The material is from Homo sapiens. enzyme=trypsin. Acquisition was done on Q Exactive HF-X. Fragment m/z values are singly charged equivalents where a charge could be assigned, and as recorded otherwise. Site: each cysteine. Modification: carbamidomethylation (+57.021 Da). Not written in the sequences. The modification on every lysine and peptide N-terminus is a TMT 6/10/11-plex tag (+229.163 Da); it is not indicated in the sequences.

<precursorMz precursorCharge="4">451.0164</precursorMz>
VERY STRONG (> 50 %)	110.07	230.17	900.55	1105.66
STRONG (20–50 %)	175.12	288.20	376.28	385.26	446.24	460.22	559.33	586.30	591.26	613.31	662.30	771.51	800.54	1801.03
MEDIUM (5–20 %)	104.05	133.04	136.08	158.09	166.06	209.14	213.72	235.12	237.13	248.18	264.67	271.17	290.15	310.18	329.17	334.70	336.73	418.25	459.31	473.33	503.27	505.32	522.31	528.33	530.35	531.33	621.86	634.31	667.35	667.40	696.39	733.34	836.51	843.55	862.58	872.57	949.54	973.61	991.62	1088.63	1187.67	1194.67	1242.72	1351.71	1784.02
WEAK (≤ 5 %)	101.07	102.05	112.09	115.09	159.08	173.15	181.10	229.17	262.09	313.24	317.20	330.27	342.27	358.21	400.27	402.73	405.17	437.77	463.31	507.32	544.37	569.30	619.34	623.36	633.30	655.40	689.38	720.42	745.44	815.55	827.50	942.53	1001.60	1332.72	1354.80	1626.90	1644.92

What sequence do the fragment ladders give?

The precursor m/z of 451.0164 at charge 4+ translates to a neutral mass of 1800.036 Da.

y ladder as read from the C-terminus, with water plus a proton (19.018) as the base:
y1 376.28: +357.26 = K(+229.16)
y2 505.32: +129.04 = E
y3 862.58: +357.26 = K(+229.16)
y4 991.62: +129.04 = E
y5 1105.66: +114.04 = N
y6 1242.72: +137.06 = H
The gap from the last y ion to the whole peptide (MH+) is 558.32, which corresponds to residues left unassigned

Starting from a proton (1.007), the b series reads from the N-terminus:
b1 317.20: +316.19 = S with the terminal +229.16
b2 446.24: +129.04 = E
b3 559.33: +113.09 = L/I
b4 696.39: +137.06 = H

Match = SEIHNEKEK, mass (calc.) = 1800.035 Da. Telling L from I takes more than these masses.

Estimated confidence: 0.99
What each peak is: 102.05 -> imm(E), 110.07 -> imm(H), 230.17 -> whole tag, 317.20 -> b1, 376.28 -> y1, 418.25 -> a2, 446.24 -> b2, 505.32 -> y2, 531.33 -> a3, 559.33 -> b3, 621.86 -> y6 2+, 696.39 -> b4, 862.58 -> y3, 973.61 -> y4-H2O, 991.62 -> y4, 1088.63 -> y5-NH3, 1105.66 -> y5, 1242.72 -> y6, 1801.03 -> prec